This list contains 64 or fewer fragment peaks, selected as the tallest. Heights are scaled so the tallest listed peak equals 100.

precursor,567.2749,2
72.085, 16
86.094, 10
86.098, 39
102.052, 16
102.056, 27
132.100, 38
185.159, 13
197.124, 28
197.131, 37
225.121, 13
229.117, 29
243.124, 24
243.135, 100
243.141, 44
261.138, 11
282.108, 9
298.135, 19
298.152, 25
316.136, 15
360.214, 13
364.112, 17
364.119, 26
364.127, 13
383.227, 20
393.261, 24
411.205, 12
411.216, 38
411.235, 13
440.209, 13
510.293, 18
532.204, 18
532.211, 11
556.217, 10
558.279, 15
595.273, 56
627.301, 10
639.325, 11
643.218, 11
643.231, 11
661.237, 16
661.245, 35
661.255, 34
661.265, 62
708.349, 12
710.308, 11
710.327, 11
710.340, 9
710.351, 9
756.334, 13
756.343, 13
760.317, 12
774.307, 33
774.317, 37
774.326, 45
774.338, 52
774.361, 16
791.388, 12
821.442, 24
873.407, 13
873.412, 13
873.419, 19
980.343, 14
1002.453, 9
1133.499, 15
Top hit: SEM(ox)PAEIVEL - 99%
Molecular formula: C48H80N10O19S | Monoisotopic mass: 1132.5322 Da | Mass error: +2.7 ppm | Matched intensity: 32% | Bond coverage: 6 of 9 | Source protein: Transcriptional repressor protein YY1 (YY1, P25490) | Precursor neutral mass: 1132.535 Da
Matched peaks:
86.098,imm. L/I
102.056,imm. E
132.100,y1
243.135,y2-H2O
316.136,int M(ox)PA
360.214,y3
364.119,b3
510.293,int PAEIV
532.204,b5
558.279,precursor-H2O^2
643.231,b6-H2O
661.245,b6
710.340,b7-CH4SO
756.334,b7-H2O
774.338,b7
873.407,b8
1002.453,b9

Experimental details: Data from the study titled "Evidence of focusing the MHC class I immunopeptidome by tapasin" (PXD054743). This one is from Homo sapiens. The analysis was done without digesting the sample with a protease. Analysis was carried out on TripleTOF 5600.